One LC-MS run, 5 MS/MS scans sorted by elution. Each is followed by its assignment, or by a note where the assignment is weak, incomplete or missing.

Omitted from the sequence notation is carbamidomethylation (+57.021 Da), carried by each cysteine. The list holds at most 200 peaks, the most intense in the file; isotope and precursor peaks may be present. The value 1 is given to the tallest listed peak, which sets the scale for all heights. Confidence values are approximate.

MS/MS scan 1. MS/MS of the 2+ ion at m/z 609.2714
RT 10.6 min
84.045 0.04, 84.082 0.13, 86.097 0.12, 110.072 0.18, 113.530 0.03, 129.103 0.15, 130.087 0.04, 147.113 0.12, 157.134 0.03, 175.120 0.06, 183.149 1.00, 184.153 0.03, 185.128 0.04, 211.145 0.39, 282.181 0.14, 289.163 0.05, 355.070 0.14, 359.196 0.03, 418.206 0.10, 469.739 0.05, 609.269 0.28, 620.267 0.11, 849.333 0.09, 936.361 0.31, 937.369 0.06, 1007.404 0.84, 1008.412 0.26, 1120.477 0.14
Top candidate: none found

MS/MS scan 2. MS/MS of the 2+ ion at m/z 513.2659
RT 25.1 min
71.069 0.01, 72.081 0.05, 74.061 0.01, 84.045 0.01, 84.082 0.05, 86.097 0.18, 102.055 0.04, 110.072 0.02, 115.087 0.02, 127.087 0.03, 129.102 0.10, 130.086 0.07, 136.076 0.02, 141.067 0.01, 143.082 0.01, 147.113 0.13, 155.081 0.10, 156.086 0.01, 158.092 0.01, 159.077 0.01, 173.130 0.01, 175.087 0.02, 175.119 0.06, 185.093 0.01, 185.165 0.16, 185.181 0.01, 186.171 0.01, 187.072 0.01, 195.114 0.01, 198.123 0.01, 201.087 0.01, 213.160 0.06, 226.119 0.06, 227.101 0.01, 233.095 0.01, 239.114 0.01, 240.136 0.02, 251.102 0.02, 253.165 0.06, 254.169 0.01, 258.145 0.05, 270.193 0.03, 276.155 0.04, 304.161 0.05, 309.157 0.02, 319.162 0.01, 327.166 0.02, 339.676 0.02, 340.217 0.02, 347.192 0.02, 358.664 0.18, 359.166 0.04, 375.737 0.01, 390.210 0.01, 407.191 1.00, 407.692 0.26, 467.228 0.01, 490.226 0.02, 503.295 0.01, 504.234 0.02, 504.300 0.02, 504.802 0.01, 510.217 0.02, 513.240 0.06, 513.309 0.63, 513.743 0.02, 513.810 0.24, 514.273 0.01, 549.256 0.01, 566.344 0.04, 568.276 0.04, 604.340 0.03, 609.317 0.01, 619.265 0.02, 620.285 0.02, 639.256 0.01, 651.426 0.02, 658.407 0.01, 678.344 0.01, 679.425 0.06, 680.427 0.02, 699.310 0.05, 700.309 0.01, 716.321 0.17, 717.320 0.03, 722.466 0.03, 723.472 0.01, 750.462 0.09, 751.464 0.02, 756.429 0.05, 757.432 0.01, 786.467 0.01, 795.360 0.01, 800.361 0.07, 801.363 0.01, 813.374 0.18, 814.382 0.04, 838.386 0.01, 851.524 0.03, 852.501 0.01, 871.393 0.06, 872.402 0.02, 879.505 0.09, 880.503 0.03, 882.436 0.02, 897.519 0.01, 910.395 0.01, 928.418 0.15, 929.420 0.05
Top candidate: IVPPEGEER
Certainty: fairly confident
Lower-ranked matches: n/a
Monoisotopic mass: 1024.5189 Da
Error: -1.6 ppm
From protein: Polyphosphate kinase (ppk, A0ABX6EDZ2)
Labelled peaks:
* 72.08 = immonium V
* 84.05 = immonium E-H2O
* 86.10 = immonium L/I
* 102.06 = immonium E
* 158.09 = y1-NH3
* 159.08 = internal-EG-CO
* 175.12 = y1
* 185.17 = a2
* 186.17 = a2 iso1
* 187.07 = internal-EG
* 195.11 = internal-PP
* 213.16 = b2
* 227.10 = internal-PE
* 304.16 = y2
* 358.66 = y6^2
* 359.17 = y6^2 iso1
* 407.19 = y7^2
* 407.69 = y7^2 iso1
* 490.23 = y4
* 510.22 = internal-PPEGE
* 619.27 = y5
* 716.32 = y6
* 717.32 = y6 iso1
* 795.36 = y7-H2O
* 813.37 = y7
* 814.38 = y7 iso1

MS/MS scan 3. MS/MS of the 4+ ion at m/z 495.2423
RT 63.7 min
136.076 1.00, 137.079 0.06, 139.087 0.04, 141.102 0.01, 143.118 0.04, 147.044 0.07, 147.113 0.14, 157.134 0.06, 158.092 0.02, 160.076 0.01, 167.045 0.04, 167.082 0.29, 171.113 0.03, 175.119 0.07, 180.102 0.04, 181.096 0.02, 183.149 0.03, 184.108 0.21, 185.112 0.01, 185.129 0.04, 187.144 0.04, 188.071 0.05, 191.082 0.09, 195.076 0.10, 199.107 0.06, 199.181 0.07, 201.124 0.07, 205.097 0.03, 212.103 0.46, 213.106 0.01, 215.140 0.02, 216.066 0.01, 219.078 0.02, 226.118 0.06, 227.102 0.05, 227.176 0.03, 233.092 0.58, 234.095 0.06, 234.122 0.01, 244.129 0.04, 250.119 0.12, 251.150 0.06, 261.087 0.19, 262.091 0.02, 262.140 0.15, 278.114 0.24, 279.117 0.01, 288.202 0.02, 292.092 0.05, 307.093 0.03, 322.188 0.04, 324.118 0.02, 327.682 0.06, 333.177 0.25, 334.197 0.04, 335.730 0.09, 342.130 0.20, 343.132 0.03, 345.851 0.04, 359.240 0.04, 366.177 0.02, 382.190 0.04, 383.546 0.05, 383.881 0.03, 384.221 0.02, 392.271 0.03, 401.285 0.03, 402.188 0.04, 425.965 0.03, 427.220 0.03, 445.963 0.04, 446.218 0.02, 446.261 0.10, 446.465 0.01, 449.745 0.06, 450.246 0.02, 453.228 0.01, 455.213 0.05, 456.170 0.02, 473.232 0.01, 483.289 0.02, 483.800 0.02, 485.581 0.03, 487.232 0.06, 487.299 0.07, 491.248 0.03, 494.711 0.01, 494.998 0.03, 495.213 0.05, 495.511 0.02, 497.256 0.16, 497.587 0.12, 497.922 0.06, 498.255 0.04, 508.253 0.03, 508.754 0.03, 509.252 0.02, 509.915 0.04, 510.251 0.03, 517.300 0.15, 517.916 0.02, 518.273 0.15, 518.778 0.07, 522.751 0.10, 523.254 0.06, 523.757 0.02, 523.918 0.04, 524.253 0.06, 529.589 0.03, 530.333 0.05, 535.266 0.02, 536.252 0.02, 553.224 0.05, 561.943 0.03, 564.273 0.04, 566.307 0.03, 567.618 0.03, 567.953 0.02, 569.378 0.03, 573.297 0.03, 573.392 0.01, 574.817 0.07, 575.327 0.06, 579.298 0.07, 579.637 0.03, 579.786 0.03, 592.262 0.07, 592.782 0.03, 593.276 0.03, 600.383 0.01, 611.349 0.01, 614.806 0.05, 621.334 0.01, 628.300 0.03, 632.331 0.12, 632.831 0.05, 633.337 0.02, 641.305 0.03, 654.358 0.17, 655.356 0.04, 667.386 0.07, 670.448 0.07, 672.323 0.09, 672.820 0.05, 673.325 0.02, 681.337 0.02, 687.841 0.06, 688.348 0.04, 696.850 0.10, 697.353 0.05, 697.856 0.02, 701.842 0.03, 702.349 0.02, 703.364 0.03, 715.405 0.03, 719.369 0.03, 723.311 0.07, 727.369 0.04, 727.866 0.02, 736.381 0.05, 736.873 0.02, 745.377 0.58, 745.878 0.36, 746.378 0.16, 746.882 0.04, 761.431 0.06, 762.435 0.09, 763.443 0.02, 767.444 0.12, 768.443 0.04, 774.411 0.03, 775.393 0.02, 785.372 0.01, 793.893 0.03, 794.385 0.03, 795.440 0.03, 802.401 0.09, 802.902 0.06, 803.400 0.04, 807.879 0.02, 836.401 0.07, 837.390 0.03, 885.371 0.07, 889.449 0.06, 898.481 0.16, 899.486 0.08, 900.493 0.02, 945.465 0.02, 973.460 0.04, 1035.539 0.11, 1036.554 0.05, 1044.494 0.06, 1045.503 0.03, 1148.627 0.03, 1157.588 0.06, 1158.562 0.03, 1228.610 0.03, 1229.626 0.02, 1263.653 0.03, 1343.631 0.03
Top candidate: none found

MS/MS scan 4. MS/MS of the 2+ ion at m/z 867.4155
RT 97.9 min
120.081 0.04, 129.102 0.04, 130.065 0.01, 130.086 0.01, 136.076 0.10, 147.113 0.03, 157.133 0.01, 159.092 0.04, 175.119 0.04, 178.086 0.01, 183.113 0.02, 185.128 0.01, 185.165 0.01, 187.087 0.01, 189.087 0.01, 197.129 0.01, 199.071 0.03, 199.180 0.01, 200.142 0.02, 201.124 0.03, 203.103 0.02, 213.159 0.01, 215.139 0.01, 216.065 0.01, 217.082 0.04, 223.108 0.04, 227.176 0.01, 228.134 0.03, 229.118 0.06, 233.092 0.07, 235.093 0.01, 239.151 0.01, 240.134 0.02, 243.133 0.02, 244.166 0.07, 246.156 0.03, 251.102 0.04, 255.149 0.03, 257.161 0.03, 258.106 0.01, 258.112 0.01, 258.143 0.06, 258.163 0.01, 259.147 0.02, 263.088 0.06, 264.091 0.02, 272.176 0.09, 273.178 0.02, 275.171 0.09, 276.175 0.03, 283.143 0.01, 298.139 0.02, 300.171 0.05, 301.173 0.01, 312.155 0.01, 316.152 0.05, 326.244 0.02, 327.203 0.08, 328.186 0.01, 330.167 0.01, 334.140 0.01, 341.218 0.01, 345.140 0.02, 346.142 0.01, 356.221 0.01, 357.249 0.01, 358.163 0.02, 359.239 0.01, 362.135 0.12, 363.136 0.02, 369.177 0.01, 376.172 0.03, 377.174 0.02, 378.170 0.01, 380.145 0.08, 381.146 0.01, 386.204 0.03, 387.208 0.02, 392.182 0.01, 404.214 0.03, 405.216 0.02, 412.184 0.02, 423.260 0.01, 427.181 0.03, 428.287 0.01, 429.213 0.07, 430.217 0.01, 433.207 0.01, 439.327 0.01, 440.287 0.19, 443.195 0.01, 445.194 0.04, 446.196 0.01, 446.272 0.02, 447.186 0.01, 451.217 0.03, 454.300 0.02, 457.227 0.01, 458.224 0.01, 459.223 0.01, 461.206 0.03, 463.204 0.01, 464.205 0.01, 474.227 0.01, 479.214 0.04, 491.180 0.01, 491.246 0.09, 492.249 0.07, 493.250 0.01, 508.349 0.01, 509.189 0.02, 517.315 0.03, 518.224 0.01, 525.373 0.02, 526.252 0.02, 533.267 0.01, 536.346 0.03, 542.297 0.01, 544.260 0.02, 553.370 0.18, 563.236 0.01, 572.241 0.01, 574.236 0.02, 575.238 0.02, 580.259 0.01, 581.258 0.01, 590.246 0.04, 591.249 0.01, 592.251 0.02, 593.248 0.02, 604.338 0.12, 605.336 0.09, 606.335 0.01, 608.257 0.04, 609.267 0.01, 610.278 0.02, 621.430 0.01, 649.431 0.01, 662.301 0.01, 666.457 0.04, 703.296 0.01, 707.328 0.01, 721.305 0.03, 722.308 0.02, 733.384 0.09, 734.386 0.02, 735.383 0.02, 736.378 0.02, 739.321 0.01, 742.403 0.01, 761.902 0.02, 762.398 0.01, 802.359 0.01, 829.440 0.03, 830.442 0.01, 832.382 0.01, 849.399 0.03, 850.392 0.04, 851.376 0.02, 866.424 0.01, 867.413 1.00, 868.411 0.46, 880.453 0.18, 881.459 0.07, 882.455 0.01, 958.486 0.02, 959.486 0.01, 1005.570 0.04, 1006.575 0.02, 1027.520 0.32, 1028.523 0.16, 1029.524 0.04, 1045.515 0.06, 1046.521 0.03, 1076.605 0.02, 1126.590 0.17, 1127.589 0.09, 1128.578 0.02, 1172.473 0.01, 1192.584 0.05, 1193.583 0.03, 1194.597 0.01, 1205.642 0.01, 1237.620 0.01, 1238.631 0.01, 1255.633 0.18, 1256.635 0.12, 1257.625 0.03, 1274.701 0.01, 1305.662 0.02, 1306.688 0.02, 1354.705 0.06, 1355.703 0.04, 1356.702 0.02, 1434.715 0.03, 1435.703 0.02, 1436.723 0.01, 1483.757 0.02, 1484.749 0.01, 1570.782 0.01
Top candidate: not identified
Several fragments fit a peptide of similar m/z: WLELFSESANEALPK [z=2] - y1 147.11, y2 244.17, b2 300.17, y3 357.25, y4 428.29, b3 429.21, b4 542.30, y8 829.44, y9 958.49, y10 1045.52, y11 1192.58, y12 1305.66, y13 1434.72

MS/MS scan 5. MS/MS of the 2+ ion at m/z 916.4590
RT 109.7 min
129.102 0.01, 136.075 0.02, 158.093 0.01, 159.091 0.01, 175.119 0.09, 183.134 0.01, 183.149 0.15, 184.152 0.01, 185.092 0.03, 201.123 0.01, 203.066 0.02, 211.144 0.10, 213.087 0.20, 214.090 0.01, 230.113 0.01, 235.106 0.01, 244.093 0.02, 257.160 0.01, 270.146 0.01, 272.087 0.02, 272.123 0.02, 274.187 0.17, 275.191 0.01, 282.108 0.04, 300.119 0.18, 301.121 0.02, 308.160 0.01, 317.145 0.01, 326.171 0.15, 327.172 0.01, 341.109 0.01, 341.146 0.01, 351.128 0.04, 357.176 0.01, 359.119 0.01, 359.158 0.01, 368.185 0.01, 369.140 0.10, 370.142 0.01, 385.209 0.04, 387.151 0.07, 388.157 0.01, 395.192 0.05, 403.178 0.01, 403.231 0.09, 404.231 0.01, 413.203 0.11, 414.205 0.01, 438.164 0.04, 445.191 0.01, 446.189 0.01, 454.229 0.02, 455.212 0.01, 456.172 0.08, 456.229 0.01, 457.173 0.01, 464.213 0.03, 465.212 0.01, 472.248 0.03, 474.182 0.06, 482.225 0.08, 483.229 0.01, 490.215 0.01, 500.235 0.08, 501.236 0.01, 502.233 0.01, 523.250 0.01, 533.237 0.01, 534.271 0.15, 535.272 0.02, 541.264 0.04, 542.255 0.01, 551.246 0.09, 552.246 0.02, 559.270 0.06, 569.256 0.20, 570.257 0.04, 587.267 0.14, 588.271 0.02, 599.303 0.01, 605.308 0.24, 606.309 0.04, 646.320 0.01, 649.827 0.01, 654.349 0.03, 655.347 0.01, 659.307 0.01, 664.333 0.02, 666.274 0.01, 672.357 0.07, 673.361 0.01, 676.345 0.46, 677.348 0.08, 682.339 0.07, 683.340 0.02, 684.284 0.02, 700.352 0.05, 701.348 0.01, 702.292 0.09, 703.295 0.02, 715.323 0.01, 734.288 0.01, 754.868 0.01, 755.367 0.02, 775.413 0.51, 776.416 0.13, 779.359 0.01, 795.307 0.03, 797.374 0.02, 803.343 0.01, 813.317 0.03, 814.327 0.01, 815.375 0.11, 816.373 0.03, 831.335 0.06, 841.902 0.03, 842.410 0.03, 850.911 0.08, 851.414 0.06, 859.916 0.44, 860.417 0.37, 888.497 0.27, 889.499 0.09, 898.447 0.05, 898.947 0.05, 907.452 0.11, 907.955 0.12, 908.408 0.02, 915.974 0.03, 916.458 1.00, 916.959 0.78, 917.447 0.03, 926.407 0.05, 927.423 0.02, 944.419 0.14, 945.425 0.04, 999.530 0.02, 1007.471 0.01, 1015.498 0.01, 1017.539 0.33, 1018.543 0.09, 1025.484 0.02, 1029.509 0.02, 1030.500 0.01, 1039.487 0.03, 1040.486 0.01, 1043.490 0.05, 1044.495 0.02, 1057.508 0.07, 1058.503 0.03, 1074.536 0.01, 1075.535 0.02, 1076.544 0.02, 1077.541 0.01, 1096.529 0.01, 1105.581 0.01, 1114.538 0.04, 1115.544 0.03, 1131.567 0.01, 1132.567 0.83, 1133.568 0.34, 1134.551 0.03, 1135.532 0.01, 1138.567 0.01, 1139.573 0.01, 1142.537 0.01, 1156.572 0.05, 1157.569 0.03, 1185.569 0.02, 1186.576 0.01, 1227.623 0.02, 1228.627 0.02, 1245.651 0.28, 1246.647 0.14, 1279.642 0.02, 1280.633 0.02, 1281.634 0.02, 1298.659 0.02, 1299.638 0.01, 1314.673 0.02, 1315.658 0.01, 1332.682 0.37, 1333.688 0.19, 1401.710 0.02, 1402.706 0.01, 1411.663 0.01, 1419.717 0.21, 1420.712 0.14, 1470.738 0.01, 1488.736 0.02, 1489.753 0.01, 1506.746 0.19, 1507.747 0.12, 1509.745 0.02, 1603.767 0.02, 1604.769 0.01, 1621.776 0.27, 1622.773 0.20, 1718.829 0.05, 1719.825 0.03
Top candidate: no peptide assigned

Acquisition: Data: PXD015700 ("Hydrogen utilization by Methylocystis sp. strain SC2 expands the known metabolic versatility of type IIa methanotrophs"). Sample species: Methylocystis hydrogenophila. Peptides were produced with trypsin as the protease. Instrument: Q Exactive.